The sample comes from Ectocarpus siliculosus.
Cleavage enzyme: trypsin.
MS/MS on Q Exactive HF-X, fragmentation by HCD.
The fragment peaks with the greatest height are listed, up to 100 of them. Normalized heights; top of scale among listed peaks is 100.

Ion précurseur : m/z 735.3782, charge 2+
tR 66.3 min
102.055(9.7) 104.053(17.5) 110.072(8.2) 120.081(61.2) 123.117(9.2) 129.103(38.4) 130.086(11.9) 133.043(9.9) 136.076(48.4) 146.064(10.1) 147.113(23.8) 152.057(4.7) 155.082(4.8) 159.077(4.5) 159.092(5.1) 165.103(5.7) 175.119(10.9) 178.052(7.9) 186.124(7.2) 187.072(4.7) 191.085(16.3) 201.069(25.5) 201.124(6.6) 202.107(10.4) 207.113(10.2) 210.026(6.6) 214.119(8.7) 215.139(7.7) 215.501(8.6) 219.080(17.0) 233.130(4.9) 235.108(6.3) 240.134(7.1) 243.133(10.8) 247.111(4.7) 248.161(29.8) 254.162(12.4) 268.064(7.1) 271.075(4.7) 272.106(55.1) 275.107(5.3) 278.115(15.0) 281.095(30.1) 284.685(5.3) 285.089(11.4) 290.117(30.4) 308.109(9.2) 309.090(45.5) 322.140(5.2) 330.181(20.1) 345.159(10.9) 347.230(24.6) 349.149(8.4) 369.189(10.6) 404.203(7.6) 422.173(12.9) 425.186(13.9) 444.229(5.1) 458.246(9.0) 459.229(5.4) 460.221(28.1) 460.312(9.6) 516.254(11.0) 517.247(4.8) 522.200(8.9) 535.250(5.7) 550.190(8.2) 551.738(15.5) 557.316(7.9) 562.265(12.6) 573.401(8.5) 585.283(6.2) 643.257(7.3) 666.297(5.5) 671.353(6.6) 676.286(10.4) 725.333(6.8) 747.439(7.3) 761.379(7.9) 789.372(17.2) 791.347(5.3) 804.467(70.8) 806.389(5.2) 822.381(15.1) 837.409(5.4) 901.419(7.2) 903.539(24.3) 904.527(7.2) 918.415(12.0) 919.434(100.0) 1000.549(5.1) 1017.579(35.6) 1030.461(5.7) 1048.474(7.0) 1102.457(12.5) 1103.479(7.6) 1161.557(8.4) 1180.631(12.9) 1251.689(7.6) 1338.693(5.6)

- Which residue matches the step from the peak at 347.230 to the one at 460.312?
  The peaks are 113.082 apart, matching leucine or isoleucine (L/I) with residue mass 113.084.

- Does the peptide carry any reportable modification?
  Yes, report propionamide on C8.

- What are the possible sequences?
  MSAYNVGC(pam)LIVTK (confidence 0.90)

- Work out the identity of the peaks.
  y1+ 147.113
y2+ 248.161
y3+ 347.230
y4+ 460.312
y5+ 573.401
y6+ 747.439
y7+ 804.467
y8+ 903.539
y9+ 1017.579
y10+ 1180.631
y11+ 1251.689
y12+ 1338.693
b2+ 219.080
b3+ 290.117
b6+ 666.297
y1-H2O+ 129.103
y1-NH3+ 130.086
y9-NH3+ 1000.549
b2-H2O+ 201.069
b3-H2O+ 272.106
b5-NH3+ 550.190
a2+ 191.085
int. SAY 322.140
int. GC(pam)L 345.159
int. AYN 349.149
int. VGC(pam)L 444.229
int. GC(pam)LI 458.246
Imm-M 104.053
Imm-Y 136.076

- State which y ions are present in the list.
  y1, y2, y3, y4, y5, y6, y7, y8, y9, y10, y11 and y12.

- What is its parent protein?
  CBS domain-containing protein (Esi_0327_0031, D7FXG6), residues 1 to 13.

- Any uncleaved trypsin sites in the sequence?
  No.

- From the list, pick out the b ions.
  b2, b3 and b6.